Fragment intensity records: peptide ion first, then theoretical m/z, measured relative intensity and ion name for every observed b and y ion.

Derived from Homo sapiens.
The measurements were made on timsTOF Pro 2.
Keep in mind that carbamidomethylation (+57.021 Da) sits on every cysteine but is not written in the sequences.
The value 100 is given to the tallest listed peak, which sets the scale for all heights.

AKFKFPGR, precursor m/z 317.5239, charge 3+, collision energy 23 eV
329.193 56 y3
475.303 89 b4
476.262 100 y4
604.357 32 y5
751.425 84 y6

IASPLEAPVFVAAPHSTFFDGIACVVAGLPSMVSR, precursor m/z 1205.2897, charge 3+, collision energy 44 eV
482.297 43 b5
579.292 19 y5
611.340 55 b6
673.850 49 y13(2+)
676.345 48 y6
682.377 50 b7
789.429 19 y7
846.450 32 y8
878.498 42 b9
917.487 42 y9
918.488 20 b18(2+)
1016.556 20 y10
1057.524 39 y20(2+)
1078.047 19 b21(2+)
1124.635 100 b11
1134.589 10 b22(2+)
1266.709 36 b13
1275.655 36 y12
1299.657 17 b25(2+)
1368.685 23 y26(2+)
1384.709 17 b27(2+)
1466.746 10 y28(2+)
1469.762 38 b29(2+)
1566.786 9 y30(2+)

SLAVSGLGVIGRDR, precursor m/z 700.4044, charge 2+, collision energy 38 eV
201.123 100 b2
272.160 40 b3
685.388 58 b8
772.442 39 y7
942.548 37 y9
1029.580 16 y10
1199.686 97 y12
1225.690 16 b13

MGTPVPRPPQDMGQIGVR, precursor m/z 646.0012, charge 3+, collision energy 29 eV
290.117 32 b3
387.170 32 b4
444.293 53 y4
486.238 35 b5
572.352 16 y5
629.373 8 y6
677.356 20 y12(2+)
725.883 100 y13(2+)
760.413 8 y7
775.417 32 y14(2+)
823.943 48 y15(2+)
874.467 8 y16(2+)
902.978 32 y17(2+)
1100.552 9 y10
1197.604 17 y11

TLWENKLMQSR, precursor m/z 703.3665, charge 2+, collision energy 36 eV
262.151 62 y2
390.210 39 y3
401.218 100 b3
521.250 46 y4
530.261 97 b4
634.334 82 y5
644.304 39 b5
762.429 17 y6
772.399 33 b6
876.472 92 y7
885.483 76 b7
1005.515 61 y8
1191.594 51 y9

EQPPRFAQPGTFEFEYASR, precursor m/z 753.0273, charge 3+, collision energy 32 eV
258.108 59 b2
355.161 71 b3
386.685 78 y6(2+)
477.743 51 b8(2+)
496.251 49 y4
524.740 15 y8(2+)
554.780 49 b10(2+)
605.304 38 b11(2+)
625.294 35 y5
652.301 52 y11(2+)
716.331 23 y12(2+)
772.362 78 y6
826.421 26 b7
901.405 55 y7
903.434 81 y15(2+)
951.960 45 y16(2+)
954.479 57 b8
1000.487 100 y17(2+)
1048.473 85 y8
1108.553 12 b10
1149.521 13 y9
1206.543 28 y10
1209.601 12 b11
1303.595 97 y11
1356.670 12 b12